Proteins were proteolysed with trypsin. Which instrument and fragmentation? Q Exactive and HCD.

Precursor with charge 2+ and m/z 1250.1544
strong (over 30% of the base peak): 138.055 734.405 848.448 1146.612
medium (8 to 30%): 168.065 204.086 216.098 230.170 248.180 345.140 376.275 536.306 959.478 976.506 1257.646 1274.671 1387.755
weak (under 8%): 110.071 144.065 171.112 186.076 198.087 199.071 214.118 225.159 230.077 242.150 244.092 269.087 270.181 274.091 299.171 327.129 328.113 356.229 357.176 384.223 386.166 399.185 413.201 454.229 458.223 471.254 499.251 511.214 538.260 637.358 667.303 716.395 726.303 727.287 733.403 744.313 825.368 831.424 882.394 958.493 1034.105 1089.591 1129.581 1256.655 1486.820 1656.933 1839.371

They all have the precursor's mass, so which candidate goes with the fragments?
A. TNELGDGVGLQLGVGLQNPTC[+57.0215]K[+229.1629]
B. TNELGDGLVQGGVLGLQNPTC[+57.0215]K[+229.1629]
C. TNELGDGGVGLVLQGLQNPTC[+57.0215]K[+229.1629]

C

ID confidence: 0.99
Peak assignments:
ion	m/z
y4	734.41
y5	848.45
y8	1146.61
cleaved tag	230.17
y1	376.28
y2	536.31
b3	345.14
b2	216.10
y10	1387.76
y6	976.51
y9	1274.67
y6-NH3	959.48
y9-NH3	1257.65
internal-VGL	270.18
y13	1656.93
y11	1486.82
internal-NE	244.09
y7	1089.59
b3-NH3	328.11
y3	637.36
y4-H2O	716.40
internal-LQG	299.17
y5-NH3	831.42
internal-NEL	357.18
b8-H2O	726.30
internal-LQ	242.15
internal-LG	171.11
internal-GGV	214.12
b2-NH3	199.07
y6-H2O	958.49
b8-NH3	727.29
b2-H2O	198.09
y8-NH3	1129.58
b3-H2O	327.13
b10-H2O	882.39
b8	744.31
y9-H2O	1256.66
b4	458.22
b9-H2O	825.37
internal-GDG	230.08